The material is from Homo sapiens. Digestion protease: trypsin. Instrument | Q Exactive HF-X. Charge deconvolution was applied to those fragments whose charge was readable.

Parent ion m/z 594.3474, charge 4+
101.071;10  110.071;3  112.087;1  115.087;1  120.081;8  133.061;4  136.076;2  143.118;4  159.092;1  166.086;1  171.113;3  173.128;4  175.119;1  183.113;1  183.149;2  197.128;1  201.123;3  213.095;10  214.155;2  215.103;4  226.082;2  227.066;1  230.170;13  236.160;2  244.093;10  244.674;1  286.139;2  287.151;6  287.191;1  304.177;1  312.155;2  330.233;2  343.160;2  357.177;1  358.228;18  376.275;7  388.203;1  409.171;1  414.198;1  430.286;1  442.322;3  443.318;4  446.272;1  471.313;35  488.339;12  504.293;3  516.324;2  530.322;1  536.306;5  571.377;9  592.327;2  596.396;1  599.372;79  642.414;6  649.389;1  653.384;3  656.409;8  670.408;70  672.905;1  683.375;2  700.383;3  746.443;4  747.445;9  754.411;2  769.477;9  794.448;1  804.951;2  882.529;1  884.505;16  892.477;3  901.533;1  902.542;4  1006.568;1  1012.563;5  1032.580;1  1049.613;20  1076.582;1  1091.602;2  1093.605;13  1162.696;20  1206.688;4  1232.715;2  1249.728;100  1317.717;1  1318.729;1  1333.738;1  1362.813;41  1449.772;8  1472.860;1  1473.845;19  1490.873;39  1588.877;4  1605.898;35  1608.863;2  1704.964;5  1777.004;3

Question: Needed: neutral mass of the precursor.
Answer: 2373.360 Da = 4 × (m/z − 1.00728).

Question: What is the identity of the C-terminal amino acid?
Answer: Lysine, K.

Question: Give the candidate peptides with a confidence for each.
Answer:
- [TMT6plex]-GALQAVDQLSLFRPLC[Carbamidomethyl]K[TMT6plex], probability 0.99

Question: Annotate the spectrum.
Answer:
Q immonium: 101.071
R-17 immonium: 112.087
F immonium: 120.081
internal AV-28: 143.118
internal AV: 171.113
internal LS-28: 173.128
internal LS-18: 183.113
internal LS: 201.123
internal VD: 215.103
intact tag: 230.170
internal DQ: 244.093
internal AVD: 286.139
b1: 287.191
internal FR: 304.177
a2: 330.233
internal VDQ: 343.160
internal DQL: 357.177
b2: 358.228
y1: 376.275
internal QAVD: 414.198
a3: 443.318
b3: 471.313
internal SLFR: 504.293
y2: 536.306
a4: 571.377
b4: 599.372
a5: 642.414
y3: 649.389
b5-17: 653.384
b5: 670.408
y9-18^2+: 672.905
y4: 746.443
b6: 769.477
y11-18^2+: 794.448
b7: 884.505
y5: 902.542
b8: 1012.563
y6-17: 1032.580
y6: 1049.613
y7: 1162.696
y8: 1249.728
y9: 1362.813
y10-17: 1473.845
y10: 1490.873
y11-17: 1588.877
y11: 1605.898
y12: 1704.964

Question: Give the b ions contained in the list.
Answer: b1, b2, b3, b4, b5, b6, b7 and b8.

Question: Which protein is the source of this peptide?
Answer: 2-hydroxyacyl-CoA lyase 2 (ILVBL, A1L0T0), residues 158 to 174.